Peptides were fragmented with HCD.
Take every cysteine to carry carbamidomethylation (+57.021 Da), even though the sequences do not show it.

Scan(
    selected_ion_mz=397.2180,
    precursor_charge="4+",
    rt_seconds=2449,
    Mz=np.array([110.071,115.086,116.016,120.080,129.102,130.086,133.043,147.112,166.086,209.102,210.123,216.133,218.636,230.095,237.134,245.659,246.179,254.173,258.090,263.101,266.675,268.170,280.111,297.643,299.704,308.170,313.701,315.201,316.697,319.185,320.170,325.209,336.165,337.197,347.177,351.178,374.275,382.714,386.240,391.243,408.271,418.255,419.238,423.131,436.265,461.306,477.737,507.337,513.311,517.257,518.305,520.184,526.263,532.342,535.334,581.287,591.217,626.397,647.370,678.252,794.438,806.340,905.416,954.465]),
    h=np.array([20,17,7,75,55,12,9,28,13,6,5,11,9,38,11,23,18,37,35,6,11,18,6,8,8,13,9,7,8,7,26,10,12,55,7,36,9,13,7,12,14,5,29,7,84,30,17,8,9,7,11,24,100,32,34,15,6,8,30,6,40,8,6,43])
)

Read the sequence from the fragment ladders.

The precursor sits at m/z 397.2180 with charge 4+, so the neutral mass is 1584.843 Da.

y series (read from the C-terminus; start 19.018, water plus a proton):
y1 147.112: +128.094 = K
y2 246.179: +99.067 = V
y3 374.275: +128.096 = K
y4 461.306: +87.031 = S
y5 532.342: +71.036 = A
y6 647.370: +115.028 = D
y7 794.438: +147.068 = F
y8 954.465: +160.027 = C(+57.02)
Between the last y ion and the whole peptide (MH+): 631.39 = a gap that this step does not resolve

b ions: N-terminus first, starting mass one proton (1.007):
b? 337.197: +336.190 = a gap that this step does not resolve
b? 436.265: +99.068 = V
b? 535.334: +99.069 = V

The complement of y 954.465 lies 97.06 from b 535.334: P

Combined: [336.190]VVPCFDASKVK. These steps give only the mass of each gap.

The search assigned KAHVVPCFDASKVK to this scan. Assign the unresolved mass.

336.190 Da is KAH, whose residues add up to 336.191.
Total: 1584.845 Da calculated, 1584.843 Da from the precursor.

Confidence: 0.99
Peak identities:
m/z 110.071: Imm-H
m/z 120.080: Imm-F
m/z 129.102: y1-H2O
m/z 130.086: y1-NH3
m/z 133.043: Imm-C(cam)
m/z 147.112: y1
m/z 209.102: int AH
m/z 210.123: b4-NH3++
m/z 216.133: int SK
m/z 218.636: b4++
m/z 230.095: int PC-CO
m/z 237.134: int HV
m/z 246.179: y2
m/z 258.090: int PC
m/z 263.101: int FD
m/z 266.675: y5++
m/z 268.170: b5++
m/z 308.170: int AHV
m/z 315.201: int SKV
m/z 316.697: b6++
m/z 319.185: b3-H2O
m/z 320.170: b3-NH3
m/z 337.197: b3
m/z 351.178: y9+++
m/z 374.275: y3
m/z 386.240: int ASKV
m/z 408.271: a4
m/z 418.255: b4-H2O
m/z 419.238: b4-NH3
m/z 423.131: int CFD
m/z 436.265: b4
m/z 461.306: y4
m/z 477.737: y8++
m/z 507.337: a5
m/z 517.257: y9-H2O++
m/z 518.305: b5-NH3
m/z 520.184: int PCFD
m/z 526.263: y9++
m/z 532.342: y5
m/z 535.334: b5
m/z 591.217: int PCFDA
m/z 647.370: y6
m/z 678.252: int PCFDAS
m/z 794.438: y7
m/z 954.465: y8